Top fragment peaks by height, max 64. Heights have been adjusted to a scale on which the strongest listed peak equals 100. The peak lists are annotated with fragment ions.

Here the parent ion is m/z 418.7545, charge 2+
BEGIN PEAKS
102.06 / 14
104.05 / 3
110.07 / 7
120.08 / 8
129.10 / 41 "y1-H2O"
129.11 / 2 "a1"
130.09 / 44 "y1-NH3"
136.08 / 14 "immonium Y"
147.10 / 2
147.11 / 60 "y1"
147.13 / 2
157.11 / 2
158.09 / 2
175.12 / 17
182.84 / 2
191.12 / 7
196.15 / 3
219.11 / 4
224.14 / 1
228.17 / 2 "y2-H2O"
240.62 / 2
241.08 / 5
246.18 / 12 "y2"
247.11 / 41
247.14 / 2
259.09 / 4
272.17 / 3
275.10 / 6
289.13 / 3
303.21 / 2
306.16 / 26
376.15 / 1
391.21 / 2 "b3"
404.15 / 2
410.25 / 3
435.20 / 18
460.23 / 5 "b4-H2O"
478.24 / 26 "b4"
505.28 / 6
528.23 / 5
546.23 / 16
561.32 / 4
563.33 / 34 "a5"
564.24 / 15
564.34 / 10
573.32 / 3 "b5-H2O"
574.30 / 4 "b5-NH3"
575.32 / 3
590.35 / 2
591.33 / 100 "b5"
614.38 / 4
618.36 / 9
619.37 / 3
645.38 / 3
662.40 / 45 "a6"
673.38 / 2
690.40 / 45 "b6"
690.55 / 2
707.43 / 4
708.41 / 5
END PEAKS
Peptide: RYASLVK, probability 0.90
PTMs: none
Precursor error: +3.4 ppm
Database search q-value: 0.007
Measured neutral mass: 835.494 Da
Order taken from the database: R1-A3

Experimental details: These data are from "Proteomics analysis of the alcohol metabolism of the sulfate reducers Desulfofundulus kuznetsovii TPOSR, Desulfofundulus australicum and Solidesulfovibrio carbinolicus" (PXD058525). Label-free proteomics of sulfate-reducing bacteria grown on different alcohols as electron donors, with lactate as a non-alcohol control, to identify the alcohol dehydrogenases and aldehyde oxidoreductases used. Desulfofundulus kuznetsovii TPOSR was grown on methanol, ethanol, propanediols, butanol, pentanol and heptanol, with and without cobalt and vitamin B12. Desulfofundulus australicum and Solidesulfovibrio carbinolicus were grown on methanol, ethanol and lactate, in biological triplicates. The proteins were cleaved with trypsin. The measurements used Orbitrap Exploris 480 as the mass spectrometer and HCD for fragmentation.